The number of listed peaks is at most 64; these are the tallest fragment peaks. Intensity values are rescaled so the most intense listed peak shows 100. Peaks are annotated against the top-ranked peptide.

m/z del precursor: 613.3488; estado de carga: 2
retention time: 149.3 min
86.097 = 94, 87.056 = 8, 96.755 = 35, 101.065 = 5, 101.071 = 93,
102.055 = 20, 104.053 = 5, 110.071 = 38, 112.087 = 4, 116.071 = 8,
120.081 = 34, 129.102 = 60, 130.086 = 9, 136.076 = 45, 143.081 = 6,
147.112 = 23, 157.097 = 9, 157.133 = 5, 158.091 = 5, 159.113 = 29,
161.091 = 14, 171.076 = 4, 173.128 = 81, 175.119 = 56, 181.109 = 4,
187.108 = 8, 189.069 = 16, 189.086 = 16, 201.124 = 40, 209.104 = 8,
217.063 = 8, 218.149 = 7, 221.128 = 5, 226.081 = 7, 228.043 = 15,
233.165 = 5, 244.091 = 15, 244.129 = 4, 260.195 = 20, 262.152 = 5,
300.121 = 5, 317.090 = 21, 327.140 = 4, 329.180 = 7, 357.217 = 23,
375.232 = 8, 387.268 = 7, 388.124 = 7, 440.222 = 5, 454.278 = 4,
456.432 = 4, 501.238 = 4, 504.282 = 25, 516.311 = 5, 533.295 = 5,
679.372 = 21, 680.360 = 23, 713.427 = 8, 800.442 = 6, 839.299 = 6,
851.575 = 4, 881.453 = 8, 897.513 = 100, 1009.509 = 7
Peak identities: 175.12 (y1+ +R), 262.15 (y2+ +S), 375.23 (y3+ +L), 713.43 (y6+ +PQL), 357.22 (y6++), 897.51 (y8+ +PS), 201.12 (b2+ +SL), 329.18 (b3+ +Q), 158.09 (y1-NH3+), 504.28 (y9-H2O++), 173.13 (a2+), 86.10 (immonium L/I), 101.07 (immonium Q), 112.09 (immonium R-NH3)
Sequences that fit:
1) SLQPSPQLLSR, 99%
Monoisotopic mass: 1224.6826 Da | Matched intensity: 46% | Backbone bonds with an ion: 6 of 10 | Measured neutral mass: 1224.683 Da

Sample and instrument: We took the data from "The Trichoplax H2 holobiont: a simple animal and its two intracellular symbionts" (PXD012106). The biological material was derived from Trichoplax sp. H2. Sample conditions: material: whole animals. The digestion used trypsin. MS/MS on Q Exactive, fragmentation by HCD.